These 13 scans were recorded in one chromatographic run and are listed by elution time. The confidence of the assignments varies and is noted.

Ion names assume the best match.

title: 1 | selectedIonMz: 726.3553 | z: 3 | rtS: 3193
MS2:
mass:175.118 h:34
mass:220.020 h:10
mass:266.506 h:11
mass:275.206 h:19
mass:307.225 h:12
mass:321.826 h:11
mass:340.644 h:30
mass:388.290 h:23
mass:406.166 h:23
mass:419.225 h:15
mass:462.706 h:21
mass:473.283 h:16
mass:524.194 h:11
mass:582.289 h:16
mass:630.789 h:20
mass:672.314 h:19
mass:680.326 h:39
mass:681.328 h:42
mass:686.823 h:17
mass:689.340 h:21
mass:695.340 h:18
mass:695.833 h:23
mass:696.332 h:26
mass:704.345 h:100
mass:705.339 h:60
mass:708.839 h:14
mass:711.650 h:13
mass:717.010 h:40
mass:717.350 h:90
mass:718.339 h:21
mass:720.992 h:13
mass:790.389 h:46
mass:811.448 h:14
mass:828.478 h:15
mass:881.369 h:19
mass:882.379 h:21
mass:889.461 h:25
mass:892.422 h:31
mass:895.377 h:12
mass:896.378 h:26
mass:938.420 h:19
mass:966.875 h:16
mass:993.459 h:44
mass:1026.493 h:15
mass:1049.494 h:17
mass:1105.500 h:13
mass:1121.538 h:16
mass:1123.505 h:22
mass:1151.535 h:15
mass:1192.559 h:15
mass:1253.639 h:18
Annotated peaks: y2+ +KK at 275.206, y3+ +L at 388.290, y7+ at 790.389, y8+ +V at 889.461, y11+ +LNH at 1253.639, b6++ at 340.644, b7++ +M at 406.166, b8++ +L at 462.706, b10+ +LN at 1151.535, b16++ at 895.377
Assignment: M(ox)VAD(-h2o)HQMLLNHVGDDDLKK
Confidence: less likely, 25%
Alternative assignments: MVAD(-h2o)HQM(ox)LLNHVGDDDLKK (less likely, 10%)
Localization is not certain.

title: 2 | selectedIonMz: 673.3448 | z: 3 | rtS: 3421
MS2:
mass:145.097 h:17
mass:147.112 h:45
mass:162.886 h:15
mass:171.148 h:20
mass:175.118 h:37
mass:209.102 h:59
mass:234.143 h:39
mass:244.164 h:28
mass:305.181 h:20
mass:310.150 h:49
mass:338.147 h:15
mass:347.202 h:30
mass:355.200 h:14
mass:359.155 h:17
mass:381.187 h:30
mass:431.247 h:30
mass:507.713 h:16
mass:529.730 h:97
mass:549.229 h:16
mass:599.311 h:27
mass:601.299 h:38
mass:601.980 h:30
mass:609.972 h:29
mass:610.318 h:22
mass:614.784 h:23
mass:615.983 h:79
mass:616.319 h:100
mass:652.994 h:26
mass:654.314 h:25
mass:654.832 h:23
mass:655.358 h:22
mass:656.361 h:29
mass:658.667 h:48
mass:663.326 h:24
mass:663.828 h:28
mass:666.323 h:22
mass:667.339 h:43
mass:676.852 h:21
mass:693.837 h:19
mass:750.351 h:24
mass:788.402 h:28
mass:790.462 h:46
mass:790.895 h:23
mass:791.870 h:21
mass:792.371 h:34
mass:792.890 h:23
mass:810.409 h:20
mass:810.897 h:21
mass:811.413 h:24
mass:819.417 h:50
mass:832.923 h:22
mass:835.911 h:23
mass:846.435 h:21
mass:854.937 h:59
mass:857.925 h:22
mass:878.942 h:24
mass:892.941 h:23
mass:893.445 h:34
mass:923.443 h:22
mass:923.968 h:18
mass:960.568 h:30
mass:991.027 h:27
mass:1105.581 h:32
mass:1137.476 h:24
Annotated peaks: y1+ +K at 147.112, y2+ +S at 234.143, y3+ +A at 305.181, y8+ at 790.462, y10+ +GI at 960.568, y13++ +PE(ca)K at 676.852, y16++ +GVE at 819.417, y17++ +A at 854.937, y18+++ +H at 615.983, b3+ +TAH at 310.150, b4+ +A at 381.187, b7+ +GVE at 666.323, b10++ +PE(ca)K at 529.730, b12++ +GI at 614.784, b15++ +SAI at 750.351, b18++ +TIA at 892.941, y16-H2O++ at 810.409, y16-NH3++ at 810.897, y17-NH3++ at 846.435, b11-H2O++ at 549.229, b16-H2O++ at 791.870, b16-NH3++ at 792.371, a2+ at 145.097, prec-H2O+++ at 667.339, y18+++ M+1 at 616.319, b18++ M+1 at 893.445
Assignment: TAHAGVEPEKGISAITIASK, carrying a calcium ion in place of two protons (+37.947 Da) at an undetermined site
Confidence: about even, 40%

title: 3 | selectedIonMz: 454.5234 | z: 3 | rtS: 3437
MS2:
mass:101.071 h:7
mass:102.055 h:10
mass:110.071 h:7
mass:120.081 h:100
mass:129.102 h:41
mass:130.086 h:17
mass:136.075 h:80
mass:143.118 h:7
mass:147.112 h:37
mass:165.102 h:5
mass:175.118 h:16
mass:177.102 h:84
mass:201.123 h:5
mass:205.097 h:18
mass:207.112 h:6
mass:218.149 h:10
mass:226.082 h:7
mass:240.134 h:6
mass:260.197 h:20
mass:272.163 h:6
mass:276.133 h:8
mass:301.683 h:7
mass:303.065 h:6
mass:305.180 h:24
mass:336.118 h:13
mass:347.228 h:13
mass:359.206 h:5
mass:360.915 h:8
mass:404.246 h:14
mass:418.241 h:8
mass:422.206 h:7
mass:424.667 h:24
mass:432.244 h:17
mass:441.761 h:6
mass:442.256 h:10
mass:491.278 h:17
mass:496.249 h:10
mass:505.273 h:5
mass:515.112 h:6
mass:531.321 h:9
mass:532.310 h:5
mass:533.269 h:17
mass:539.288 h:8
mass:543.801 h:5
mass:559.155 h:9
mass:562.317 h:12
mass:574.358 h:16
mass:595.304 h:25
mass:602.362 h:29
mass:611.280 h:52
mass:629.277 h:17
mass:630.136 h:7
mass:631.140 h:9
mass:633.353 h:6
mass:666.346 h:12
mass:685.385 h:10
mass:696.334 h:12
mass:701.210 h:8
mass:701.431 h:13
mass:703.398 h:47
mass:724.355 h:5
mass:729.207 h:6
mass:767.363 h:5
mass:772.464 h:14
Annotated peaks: y1+ +K at 147.112, y2+ +A at 218.149, y3+ +S at 305.180, y4+ +V at 404.246, y5+ +S at 491.278, y6+ +A at 562.317, y7+ +A at 633.353, b2+ +FQ at 276.133, b4+ +D(fe)A at 515.112, b5+ +D at 630.136, b6+ +V at 729.207, y1-H2O+ at 129.102, y1-NH3+ at 130.086, y2-NH3+ at 201.123, a6+ at 701.210, imm(Q) at 101.071, imm(F) at 120.081
Assignment: FQDADVAASVSAK with an iron(III) ion in place of three protons (+52.911 Da); the site is not settled
Confidence: highly likely, 90%
Organism: Bacillus atrophaeus

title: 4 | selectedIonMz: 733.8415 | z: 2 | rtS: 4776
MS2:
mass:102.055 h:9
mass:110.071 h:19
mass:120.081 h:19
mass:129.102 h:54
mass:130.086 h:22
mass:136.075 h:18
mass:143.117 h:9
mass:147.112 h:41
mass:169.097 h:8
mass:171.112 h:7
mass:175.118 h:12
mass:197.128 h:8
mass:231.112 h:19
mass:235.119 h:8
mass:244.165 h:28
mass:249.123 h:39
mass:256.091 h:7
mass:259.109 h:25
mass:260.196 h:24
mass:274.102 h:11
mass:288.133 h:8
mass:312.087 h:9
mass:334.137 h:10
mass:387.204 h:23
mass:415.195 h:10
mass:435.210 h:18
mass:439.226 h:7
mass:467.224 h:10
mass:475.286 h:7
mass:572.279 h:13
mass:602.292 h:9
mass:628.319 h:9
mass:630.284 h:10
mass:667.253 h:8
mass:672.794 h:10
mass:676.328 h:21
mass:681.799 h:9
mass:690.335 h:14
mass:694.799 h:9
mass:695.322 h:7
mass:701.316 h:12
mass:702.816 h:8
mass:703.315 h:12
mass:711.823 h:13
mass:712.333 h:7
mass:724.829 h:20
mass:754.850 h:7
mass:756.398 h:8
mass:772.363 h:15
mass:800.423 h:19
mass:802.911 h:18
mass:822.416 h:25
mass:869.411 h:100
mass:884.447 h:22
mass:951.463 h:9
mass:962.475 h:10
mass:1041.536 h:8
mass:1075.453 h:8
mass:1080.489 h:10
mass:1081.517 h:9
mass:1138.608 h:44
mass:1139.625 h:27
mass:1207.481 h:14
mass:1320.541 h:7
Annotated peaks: y1+ +K at 147.112, y2+ +L at 260.196, y4+ +TN at 475.286, y7+ +PPM at 800.423, y8+ +E(na) at 951.463, y9+ +E at 1080.489, y12++ +GTL at 676.328, b3+ +DGT at 274.102, b6+ +LEE(na) at 667.253, b11+ at 1207.481, y1-H2O+ at 129.102, y1-NH3+ at 130.086, y8-H2O++ at 467.224, b3-H2O+ at 256.091, prec-H2O++ at 724.829, imm(E) at 102.055
Assignment: DGTLEEPPMTNLK plus a sodium ion in place of a proton (+21.982 Da), site not determined
Confidence: highly likely, 90%
Organism: Bacillus atrophaeus

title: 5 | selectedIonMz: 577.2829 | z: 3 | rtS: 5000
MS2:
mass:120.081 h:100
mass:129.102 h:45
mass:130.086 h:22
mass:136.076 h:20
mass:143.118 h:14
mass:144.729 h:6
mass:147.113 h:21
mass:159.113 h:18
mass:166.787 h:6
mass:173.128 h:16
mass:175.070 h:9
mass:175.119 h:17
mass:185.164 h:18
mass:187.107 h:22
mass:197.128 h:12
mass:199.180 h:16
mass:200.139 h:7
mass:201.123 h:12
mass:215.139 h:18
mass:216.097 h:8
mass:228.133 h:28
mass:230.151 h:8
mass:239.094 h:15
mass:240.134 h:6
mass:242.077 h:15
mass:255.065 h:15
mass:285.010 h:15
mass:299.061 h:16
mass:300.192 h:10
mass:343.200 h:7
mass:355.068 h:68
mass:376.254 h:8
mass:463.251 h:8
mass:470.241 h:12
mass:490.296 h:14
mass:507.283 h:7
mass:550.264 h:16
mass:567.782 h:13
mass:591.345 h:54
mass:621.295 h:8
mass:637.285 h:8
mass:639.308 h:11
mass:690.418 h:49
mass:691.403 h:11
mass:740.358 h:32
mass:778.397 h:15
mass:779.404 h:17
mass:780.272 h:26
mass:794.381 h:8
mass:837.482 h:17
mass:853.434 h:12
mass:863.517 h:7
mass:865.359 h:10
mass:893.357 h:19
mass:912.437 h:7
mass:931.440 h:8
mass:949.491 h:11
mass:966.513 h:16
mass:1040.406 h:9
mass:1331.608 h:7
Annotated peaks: y1+ +K at 147.113, y3+ +TK at 376.254, y4+ +N at 490.296, y5+ +T at 591.345, y6+ +V at 690.418, y7+ +F at 837.482, b2+ +VQ at 228.133, b7+ at 780.272, b8+ +L at 893.357, y1-H2O+ at 129.102, y1-NH3+ at 130.086, a2+ at 200.139, a8+ at 865.359, imm(F) at 120.081
Assignment: VQLVGDDLFVTNTKK, carrying an iron(III) ion in place of three protons (+52.911 Da) at an undetermined site
Confidence: highly likely, 90%
Organism: Bacillus atrophaeus

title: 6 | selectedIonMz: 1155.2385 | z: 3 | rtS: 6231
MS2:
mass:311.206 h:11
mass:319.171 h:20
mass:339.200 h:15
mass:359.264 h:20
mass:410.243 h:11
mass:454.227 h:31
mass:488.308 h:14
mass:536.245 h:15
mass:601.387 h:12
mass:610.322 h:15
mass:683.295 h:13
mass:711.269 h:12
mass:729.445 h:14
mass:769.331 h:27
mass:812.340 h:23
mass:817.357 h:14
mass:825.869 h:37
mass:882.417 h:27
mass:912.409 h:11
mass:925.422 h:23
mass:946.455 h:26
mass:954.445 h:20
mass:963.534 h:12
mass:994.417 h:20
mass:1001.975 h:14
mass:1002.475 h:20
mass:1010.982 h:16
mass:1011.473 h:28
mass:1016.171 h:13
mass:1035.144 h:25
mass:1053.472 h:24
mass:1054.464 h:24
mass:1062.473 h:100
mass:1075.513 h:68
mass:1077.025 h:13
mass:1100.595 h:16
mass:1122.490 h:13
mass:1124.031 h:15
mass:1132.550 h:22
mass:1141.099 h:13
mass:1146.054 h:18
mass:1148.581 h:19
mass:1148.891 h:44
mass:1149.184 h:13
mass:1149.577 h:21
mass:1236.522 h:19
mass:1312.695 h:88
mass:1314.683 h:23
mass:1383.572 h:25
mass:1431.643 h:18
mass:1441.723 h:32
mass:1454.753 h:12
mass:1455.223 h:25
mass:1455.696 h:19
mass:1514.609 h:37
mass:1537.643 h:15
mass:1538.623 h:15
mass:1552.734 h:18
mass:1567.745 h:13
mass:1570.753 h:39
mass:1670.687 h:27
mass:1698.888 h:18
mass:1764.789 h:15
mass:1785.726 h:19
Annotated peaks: y3+ +LVK at 359.264, y4+ +E at 488.308, y5+ +L at 601.387, y6+ +Q at 729.445, y11+ at 1312.695, y12+ +E at 1441.723, y13+ +E at 1570.753, y14+ +K at 1698.888, y24++ at 1454.753, b6+ at 683.295, b7+ +E at 812.340, b8+ +L at 925.422, b9+ +Q at 1053.472, b13+ at 1537.643, b13++ at 769.331, b14++ +L at 825.869, b15++ +L at 882.417, b16++ +K at 946.455, b17++ +E at 1010.982, b18++ +E at 1075.513, b19++ +P at 1124.031, b5-H2O+ at 536.245, b14-NH3++ at 817.357, b17-H2O++ at 1001.975, b17-NH3++ at 1002.475, prec-H2O+++ at 1148.581, prec-NH3+++ at 1148.891
Assignment: LSESHEELQMTHDLLKEEPDEELQLELVK with an M+2 precursor
Confidence: almost certain, 99%
Chemical formula: C149H241N37O55S
Monoisotopic mass: 3460.6919 Da
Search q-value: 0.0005
Organism: Bacillus atrophaeus
Stretches of unproven order: L1-H5, M10-D13, D20-L23, L27-K29

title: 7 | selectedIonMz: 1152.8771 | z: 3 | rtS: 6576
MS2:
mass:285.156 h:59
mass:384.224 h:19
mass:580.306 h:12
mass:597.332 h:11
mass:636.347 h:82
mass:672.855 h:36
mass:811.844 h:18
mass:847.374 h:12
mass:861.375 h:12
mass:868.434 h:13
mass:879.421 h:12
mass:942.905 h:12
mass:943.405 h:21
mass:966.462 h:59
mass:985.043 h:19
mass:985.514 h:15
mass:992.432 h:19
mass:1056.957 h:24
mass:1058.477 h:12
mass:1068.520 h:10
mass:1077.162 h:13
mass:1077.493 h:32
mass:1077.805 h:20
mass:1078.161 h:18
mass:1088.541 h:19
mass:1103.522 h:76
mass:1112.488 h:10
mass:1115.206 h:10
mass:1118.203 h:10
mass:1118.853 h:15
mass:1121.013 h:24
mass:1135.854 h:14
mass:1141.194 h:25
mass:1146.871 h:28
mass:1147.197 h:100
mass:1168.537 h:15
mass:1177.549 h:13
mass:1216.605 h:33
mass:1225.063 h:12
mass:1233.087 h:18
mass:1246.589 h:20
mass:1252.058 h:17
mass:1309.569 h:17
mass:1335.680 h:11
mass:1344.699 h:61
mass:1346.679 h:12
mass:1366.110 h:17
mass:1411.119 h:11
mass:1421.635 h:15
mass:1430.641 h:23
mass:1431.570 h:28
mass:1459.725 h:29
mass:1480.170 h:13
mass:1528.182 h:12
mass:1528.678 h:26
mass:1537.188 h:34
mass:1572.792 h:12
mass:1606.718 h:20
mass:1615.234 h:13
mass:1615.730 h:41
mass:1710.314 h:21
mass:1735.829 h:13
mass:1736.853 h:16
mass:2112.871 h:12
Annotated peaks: y5+ at 636.347, y7+ +QD at 879.421, y8+ +S at 966.462, y9+ +H at 1103.522, y10+ +L at 1216.605, y11+ +K at 1344.699, y11++ at 672.855, y12+ +D at 1459.725, y13+ +I at 1572.792, y14++ +Y at 868.434, y20++ at 1233.087, y21++ +D(ca) at 1309.569, y22++ +L at 1366.110, y23++ +E at 1430.641, y24++ +V at 1480.170, y25++ +N at 1537.188, y27++ +GV at 1615.234, y27+++ at 1077.162, b3+ +NLG at 285.156, b4+ +V at 384.224, b6+ +NV at 597.332, b9+ +ELD(ca) at 992.432, b19++ at 1121.013, b20++ +L at 1177.549, b24++ at 1411.119, y23-H2O++ at 1421.635, y25-H2O++ at 1528.182, y25-NH3++ at 1528.678, y27-NH3++ at 1606.718, b6-NH3+ at 580.306, b19-NH3++ at 1112.488, b20-H2O++ at 1168.537, prec-H2O+++ at 1146.871, prec-NH3+++ at 1147.197, y27+++ M+1 at 1077.493, y27++ M+1 at 1615.730
Assignment: NLGVNVELDNSEWNVYIDKLHSQDYQIGR plus a calcium ion in place of two protons (+37.947 Da), site not determined
Confidence: highly likely, 90%
Organism: Bacillus atrophaeus

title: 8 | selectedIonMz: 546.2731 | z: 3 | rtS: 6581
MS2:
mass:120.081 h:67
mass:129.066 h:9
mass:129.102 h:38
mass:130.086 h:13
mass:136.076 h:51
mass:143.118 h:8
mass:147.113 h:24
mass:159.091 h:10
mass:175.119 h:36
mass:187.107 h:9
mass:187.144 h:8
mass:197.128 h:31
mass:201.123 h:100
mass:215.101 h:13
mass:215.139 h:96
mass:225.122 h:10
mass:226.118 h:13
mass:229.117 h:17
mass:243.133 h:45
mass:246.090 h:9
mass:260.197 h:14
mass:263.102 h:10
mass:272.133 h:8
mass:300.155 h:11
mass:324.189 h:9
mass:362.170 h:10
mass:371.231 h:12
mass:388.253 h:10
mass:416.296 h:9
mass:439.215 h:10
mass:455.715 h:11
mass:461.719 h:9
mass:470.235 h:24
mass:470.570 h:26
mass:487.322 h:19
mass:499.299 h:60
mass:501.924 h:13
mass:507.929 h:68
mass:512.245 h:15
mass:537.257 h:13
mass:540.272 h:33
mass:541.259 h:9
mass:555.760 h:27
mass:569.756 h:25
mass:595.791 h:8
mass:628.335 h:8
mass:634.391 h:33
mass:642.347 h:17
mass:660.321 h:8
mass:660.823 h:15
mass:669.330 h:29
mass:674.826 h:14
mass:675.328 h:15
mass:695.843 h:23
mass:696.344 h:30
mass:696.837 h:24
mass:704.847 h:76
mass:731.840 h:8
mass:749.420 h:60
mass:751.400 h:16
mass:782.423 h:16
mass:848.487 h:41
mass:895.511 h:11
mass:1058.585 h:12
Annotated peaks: y1+ +R at 175.119, y4+ +PIN at 499.299, y11++ at 595.791, y12++ +F at 669.330, y13++ +A at 704.847, y13+++ at 470.235, y14+++ +I at 507.929, b2+ +DI at 229.117, b3+ +A at 300.155, y2-NH3+ at 272.133, y10-H2O++ at 537.257, y12-H2O++ at 660.321, y12-NH3++ at 660.823, y13-H2O++ at 695.843, y13-NH3++ at 696.344, a2+ at 201.123, prec-H2O+++ at 540.272, imm(F) at 120.081, y13+++ M+1 at 470.570
Assignment: DIAFVSGPLAEPINR with a calcium ion in place of two protons (+37.947 Da) (unlocalised)
Confidence: less likely, 35%

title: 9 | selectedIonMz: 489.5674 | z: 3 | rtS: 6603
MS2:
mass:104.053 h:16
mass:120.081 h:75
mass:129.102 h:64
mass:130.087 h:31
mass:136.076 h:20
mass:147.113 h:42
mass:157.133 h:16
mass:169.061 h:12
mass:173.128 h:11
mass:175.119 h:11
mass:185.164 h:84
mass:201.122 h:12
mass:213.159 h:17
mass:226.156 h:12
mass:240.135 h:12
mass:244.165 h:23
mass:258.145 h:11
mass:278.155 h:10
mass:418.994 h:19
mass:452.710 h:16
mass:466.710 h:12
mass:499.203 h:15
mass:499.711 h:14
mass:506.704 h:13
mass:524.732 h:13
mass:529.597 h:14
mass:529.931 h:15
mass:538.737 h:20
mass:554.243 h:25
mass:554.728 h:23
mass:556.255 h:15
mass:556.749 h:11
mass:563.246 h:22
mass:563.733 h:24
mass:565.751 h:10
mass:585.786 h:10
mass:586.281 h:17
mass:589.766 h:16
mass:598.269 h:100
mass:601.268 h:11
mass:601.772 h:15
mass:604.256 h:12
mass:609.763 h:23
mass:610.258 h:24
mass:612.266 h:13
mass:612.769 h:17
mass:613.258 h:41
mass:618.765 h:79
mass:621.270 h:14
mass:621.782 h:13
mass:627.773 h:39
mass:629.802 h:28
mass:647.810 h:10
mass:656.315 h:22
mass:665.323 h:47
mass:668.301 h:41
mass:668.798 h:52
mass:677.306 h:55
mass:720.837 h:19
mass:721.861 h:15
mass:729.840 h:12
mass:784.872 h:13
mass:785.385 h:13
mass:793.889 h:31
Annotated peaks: y1+ +K at 147.113, y2+ +P at 244.165, y8++ at 506.704, y9++ +L at 563.246, y10++ +E at 627.773, y11++ +V at 677.306, b2+ +LV at 213.159, y1-H2O+ at 129.102, y1-NH3+ at 130.087, y2-H2O+ at 226.156, y9-H2O++ at 554.243, y9-NH3++ at 554.728, y10-H2O++ at 618.765, y11-H2O++ at 668.301, y11-NH3++ at 668.798, a2+ at 185.164, imm(F) at 120.081, imm(Y) at 136.076
Assignment: LVELFYESGFPK with a calcium ion in place of two protons (+37.947 Da) (unlocalised)
Confidence: highly likely, 90%
Organism: Bacillus atrophaeus

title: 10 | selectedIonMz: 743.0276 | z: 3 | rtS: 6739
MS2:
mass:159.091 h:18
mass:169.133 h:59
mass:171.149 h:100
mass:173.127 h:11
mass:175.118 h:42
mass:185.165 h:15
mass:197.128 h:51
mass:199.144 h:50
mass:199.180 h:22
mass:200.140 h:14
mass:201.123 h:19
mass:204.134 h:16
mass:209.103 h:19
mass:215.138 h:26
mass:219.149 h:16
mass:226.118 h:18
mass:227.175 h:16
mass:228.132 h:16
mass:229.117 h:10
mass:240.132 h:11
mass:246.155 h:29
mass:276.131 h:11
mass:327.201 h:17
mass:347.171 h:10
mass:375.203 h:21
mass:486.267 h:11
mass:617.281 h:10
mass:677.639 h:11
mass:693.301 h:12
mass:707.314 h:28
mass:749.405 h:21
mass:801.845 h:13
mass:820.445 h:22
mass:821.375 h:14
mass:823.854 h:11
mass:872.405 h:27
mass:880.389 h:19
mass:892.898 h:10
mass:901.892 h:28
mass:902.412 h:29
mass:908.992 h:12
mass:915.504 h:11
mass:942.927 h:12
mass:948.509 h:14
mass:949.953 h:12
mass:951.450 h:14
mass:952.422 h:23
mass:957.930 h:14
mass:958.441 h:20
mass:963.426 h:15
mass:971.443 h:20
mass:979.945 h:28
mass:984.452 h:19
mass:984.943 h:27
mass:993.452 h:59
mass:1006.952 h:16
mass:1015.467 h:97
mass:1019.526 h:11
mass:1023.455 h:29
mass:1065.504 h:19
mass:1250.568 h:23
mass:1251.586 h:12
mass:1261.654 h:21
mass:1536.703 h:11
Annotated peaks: y1+ +R at 175.118, y6+ at 821.375, y7+ +M at 952.422, y8+ +A at 1023.455, y10+ +NL at 1250.568, y16++ at 949.953, y17++ +M at 1015.467, b2+ +PV at 197.128, y3-H2O++ at 209.103, y10-NH3++ at 617.281, y17-NH3++ at 1006.952, a2+ at 169.133, int(VNL) at 327.201
Assignment: PVMSYIDAVNLAMKEEMER with an M+1 precursor
Confidence: highly likely, 90%
Chemical formula: C95H156N24O31S3
Monoisotopic mass: 2225.0530 Da
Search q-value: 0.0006
Organism: Bacillus atrophaeus
Stretches of unproven order: P1-V2, S4-V9, N10-L11, K14-E18

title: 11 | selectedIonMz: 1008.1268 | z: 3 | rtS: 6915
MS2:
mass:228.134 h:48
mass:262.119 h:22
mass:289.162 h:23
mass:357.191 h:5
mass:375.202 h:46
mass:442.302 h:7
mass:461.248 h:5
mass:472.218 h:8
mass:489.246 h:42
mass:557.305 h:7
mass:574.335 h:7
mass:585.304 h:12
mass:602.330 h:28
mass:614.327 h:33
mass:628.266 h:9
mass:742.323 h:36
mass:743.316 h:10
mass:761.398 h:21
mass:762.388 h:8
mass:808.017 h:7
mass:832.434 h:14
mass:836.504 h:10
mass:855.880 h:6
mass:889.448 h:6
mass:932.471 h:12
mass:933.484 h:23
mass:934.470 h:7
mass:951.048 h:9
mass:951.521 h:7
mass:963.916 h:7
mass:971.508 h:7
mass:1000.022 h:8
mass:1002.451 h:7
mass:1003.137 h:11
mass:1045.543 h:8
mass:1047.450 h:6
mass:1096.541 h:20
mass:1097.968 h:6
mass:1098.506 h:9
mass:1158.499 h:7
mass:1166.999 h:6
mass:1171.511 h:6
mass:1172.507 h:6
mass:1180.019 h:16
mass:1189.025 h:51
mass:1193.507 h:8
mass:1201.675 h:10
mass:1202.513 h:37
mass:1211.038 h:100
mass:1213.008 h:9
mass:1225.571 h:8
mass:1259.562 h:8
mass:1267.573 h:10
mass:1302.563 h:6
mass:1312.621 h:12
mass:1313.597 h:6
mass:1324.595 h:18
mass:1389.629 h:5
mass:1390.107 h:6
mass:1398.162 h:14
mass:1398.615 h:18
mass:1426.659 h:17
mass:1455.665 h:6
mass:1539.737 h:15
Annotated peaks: y2+ +NR at 289.162, y5+ +PVE at 614.327, y6+ +F at 761.398, y7+ +A at 832.434, y8+ +T at 933.484, y9+ +Y at 1096.541, y10+ +E at 1225.571, y11+ +S at 1312.621, y12+ +N at 1426.659, y13+ +I at 1539.737, y18++ at 1047.450, y19++ +T at 1097.968, y21++ +PE at 1211.038, y22++ +I at 1267.573, y23++ +N at 1324.595, b2+ +NL at 228.134, b3+ +F at 375.202, b4+ +N at 489.246, b5+ +I at 602.330, y21-NH3++ at 1202.513, y24-NH3++ at 1389.629, b3-H2O+ at 357.191, b4-NH3+ at 472.218, b5-NH3+ at 585.304, a4+ at 461.248, a5+ at 574.335, prec-NH3+++ at 1002.451, int(FN) at 262.119
Assignment: NLFNIPETSSNLDINSEYTAFPVENR + a calcium ion in place of two protons (+37.947 Da) (site open)
Confidence: highly likely, 90%
Organism: Bacillus atrophaeus

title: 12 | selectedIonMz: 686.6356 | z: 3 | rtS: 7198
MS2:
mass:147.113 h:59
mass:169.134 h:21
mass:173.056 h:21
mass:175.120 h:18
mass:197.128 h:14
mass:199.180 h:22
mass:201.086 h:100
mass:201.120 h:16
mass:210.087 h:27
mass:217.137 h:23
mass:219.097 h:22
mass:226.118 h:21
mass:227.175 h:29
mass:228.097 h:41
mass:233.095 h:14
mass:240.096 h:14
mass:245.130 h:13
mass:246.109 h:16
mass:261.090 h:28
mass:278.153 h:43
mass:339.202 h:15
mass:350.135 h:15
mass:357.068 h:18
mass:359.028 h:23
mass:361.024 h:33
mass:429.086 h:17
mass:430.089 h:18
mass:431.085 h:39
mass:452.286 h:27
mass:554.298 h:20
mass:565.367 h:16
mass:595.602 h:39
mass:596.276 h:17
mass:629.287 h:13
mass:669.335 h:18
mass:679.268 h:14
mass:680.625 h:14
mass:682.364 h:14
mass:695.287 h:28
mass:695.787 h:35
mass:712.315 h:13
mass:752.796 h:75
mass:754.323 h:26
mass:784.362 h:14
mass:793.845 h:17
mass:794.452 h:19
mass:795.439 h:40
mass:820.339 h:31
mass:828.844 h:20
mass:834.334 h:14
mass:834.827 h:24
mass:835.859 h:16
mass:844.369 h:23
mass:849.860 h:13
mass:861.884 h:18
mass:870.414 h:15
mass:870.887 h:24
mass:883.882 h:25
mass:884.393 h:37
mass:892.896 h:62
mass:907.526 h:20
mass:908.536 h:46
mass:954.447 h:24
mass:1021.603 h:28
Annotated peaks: no assignments
Assignment: not identified

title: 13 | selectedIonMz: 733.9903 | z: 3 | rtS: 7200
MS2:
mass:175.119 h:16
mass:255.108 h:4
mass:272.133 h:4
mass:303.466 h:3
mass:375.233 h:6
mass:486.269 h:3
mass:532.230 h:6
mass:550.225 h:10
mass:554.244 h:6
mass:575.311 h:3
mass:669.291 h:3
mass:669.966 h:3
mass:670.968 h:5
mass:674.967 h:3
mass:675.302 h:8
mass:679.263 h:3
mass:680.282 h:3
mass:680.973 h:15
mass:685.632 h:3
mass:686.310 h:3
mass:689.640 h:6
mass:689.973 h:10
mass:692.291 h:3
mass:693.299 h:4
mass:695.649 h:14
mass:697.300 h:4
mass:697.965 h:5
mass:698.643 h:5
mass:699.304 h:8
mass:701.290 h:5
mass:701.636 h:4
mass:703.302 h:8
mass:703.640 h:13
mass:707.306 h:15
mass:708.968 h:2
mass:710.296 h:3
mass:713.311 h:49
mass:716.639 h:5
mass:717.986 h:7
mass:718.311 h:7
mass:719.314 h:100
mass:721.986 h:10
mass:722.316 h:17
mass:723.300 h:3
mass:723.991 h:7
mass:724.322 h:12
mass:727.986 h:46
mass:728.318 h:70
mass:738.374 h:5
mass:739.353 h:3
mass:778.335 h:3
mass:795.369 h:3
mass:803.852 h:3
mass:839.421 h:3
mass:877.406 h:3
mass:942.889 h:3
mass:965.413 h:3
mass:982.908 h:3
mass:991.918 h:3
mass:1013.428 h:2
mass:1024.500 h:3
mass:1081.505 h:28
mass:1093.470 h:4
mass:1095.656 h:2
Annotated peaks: no assignments
Assignment: unassigned

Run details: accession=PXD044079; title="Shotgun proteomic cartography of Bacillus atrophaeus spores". This one is from Bacillus atrophaeus ATCC 9372. Recorded for this sample: strain: ATCC 9372; material: spores; extract: SDS-PAGE single band, trypsin digest. enzyme=trypsin. Data were collected on Q Exactive HF.